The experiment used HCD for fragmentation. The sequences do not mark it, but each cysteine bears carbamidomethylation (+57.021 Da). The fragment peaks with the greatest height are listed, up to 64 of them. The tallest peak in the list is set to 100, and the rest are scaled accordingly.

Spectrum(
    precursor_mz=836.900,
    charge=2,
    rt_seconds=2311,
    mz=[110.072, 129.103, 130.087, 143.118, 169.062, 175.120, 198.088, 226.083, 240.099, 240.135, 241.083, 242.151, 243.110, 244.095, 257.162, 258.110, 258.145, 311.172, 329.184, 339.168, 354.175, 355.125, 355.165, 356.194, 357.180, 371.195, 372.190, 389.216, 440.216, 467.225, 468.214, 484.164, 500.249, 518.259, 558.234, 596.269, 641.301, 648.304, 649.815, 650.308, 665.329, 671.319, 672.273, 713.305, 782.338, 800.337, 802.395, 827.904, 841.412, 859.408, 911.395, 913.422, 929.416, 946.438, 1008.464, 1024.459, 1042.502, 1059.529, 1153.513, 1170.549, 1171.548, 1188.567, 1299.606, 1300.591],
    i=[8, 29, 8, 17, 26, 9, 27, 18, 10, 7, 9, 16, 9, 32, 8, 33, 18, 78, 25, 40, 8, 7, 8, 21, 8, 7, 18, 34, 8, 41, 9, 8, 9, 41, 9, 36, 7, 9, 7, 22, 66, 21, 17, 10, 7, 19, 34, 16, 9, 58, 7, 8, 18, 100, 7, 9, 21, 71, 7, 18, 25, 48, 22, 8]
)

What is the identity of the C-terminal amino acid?
That is lysine (K).

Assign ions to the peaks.
y3 +NQK at 389.22, y4 +E at 518.26, y5 +F at 665.33, y6 +H at 802.40, y7 +G at 859.41, y8 +S at 946.44, y9 +L at 1059.53, y10 +E at 1188.57, b3 +EGG at 244.10, b4 +L at 357.18, b10 at 1008.46, y1-H2O at 129.10, y1-NH3 at 130.09, y2-H2O at 257.16, y2-NH3 at 258.15, y3-NH3 at 372.19, y4-H2O at 500.25, y5-NH3 at 648.30, y7-H2O at 841.41, y8-NH3 at 929.42, y9-NH3 at 1042.50, y10-H2O at 1170.55, y10-NH3 at 1171.55, y11-NH3 at 1299.61, y11-H2O++ at 649.82, y11-NH3++ at 650.31, b2-H2O at 169.06, b3-H2O at 226.08, b4-H2O at 339.17, b5-H2O at 467.23, b5-NH3 at 468.21, b6-H2O at 596.27, a4 at 329.18, precursor-H2O++ at 827.90, QE-H2O internal at 240.10, LQ internal at 242.15, NQ internal at 243.11, QE internal at 258.11, GGLQ internal at 356.19, LQE internal at 371.20, imm H at 110.07

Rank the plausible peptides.
EGGLQELSGHFENQK
Match confidence: 0.99

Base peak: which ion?
That peak, m/z 946.438, is y8: the last 8 residues (SGHFENQK), charge 1+.

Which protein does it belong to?
Drebrin (DBN1, Q16643), residues 48 to 62.